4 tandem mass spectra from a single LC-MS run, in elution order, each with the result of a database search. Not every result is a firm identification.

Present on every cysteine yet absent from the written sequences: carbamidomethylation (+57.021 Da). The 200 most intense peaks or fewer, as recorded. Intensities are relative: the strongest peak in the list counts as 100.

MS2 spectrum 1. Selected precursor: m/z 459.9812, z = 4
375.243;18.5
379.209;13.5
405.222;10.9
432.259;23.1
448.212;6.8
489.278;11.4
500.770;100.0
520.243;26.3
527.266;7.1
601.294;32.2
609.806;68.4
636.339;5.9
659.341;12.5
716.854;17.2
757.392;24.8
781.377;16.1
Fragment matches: 432.259 (y4) | 489.278 (y5) | 757.392 (y9) | 500.770 (y11++) | 609.806 (y12++) | 659.341 (y13++) | 716.854 (y14++) | 781.377 (y15++) | 520.243 (b4)
Rank 1: FKEDVW[+31.9898]SRPGGGGGISR
Probability: 0.90
Also possible: none
Modified residues: dioxidation on W6; Chemical formula: C79H121N25O26; Explained intensity: 76%

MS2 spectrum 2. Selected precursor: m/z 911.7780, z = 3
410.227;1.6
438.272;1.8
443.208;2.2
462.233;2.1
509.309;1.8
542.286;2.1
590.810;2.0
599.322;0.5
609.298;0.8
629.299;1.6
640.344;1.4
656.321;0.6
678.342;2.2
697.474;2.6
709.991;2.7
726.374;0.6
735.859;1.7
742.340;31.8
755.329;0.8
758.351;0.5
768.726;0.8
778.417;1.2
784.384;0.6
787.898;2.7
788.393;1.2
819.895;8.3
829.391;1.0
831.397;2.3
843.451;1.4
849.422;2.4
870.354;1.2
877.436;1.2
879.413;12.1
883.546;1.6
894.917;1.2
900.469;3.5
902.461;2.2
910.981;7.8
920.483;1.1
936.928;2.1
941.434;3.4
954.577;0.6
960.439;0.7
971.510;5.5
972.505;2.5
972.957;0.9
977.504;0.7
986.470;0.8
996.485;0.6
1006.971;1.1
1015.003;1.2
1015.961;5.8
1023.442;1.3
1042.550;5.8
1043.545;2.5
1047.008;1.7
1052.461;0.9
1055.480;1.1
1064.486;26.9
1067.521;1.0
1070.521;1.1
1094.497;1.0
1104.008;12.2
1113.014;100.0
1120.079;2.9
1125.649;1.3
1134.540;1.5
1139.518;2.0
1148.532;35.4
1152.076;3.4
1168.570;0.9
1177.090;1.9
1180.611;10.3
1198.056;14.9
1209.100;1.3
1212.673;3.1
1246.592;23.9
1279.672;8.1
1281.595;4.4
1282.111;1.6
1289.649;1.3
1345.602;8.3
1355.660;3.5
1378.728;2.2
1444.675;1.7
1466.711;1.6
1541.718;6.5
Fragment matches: 629.299 (y5) | 758.351 (y6) | 829.391 (y7) | 1070.521 (y9) | 1355.660 (y11) | 678.342 (y11++) | 735.859 (y12++) | 879.413 (y15++) | 936.928 (y16++) | 1015.961 (y18++) | 1064.486 (y19++) | 1113.014 (y20++) | 1148.532 (y21++) | 1198.056 (y22++) | 1246.592 (y23++) | 831.397 (y23+++) | 438.272 (b5) | 509.309 (b6) | 1055.480 (y19-H2O++) | 1104.008 (y20-H2O++) | 1139.518 (y21-H2O++)
Rank 1: VAAPVAPPSADSAEDREQLAESYGFR
Probability: 0.99
Also possible: none
Modified residues: none; Chemical formula: C118H181N33O42; Explained intensity: 58%

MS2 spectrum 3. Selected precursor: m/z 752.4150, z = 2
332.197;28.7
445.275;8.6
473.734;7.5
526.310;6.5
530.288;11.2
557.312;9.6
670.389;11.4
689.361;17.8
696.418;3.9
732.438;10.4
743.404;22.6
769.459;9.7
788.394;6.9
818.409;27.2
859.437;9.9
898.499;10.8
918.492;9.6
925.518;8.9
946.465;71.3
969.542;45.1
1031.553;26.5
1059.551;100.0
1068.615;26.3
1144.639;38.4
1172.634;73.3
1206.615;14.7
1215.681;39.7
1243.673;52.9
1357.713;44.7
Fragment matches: none
Rank 1: unidentified

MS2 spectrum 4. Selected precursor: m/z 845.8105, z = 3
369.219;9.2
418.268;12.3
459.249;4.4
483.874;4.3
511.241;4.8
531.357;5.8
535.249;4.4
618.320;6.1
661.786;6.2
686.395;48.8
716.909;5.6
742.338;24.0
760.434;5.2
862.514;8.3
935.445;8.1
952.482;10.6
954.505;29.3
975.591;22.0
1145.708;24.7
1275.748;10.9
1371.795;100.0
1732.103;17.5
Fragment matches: 418.268 (y4) | 531.357 (y5) | 862.514 (y7) | 975.591 (y8) | 1145.708 (y10) | 1371.795 (y12) | 686.395 (y12++) | 954.505 (b10)
Rank 1: VLPTAQSGAEPLPEGLLW[+31.9898]LLLTGK
Probability: 0.40
Also possible: none

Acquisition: Material from Arabidopsis thaliana was analysed. Experimental condition: strain: Col-0; time: 2.5 weeks growth; medium: soil, 16 hour photoperiod. The protease here was trypsin. The instrument was Q Exactive.